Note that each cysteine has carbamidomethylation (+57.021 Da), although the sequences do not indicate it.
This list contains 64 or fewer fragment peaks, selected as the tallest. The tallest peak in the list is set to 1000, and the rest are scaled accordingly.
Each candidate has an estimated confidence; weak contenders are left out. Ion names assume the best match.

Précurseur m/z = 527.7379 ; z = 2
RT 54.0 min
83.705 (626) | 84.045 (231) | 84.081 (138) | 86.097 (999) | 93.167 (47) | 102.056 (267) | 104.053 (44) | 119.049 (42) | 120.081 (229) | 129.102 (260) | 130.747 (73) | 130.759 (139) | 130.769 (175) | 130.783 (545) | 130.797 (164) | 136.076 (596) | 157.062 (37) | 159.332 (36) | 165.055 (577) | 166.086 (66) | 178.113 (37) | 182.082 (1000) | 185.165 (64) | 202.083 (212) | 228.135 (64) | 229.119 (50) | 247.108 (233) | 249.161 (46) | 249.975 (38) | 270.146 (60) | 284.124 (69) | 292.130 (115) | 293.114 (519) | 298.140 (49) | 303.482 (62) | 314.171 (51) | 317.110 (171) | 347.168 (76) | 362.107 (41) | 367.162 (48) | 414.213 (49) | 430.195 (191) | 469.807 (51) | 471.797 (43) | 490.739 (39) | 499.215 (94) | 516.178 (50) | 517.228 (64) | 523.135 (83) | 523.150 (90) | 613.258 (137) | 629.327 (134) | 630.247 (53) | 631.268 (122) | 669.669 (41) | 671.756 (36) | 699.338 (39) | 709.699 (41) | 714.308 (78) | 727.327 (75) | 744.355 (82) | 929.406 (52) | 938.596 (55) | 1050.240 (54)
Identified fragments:
imm(E-18)	84.045
imm(L/I)	86.097
imm(E)	102.056
imm(Y)	136.076
y1	182.082
b2	202.083
internal-NI	228.135
internal-DL	229.119
y2-18	293.114
b3	317.110
b4	430.195
b5-18	499.215
b5	517.228
b6-18	613.258
b6	631.268
b7-17	727.327
b7	744.355
Rank 1: NSDLSNIEY - 0.99
Share of listed intensity explained: 49%
Bonds covered: 7 of 8
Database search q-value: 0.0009
Protein: Protocadherin Fat 3 (FAT3, Q8TDW7)
Position in protein: 2146-2154
Measured neutral mass: 1053.461 Da

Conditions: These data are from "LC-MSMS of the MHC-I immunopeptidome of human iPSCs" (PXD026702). Organism: Homo sapiens. Which protease was used? None; the peptides were measured undigested. Data acquired on Q Exactive HF.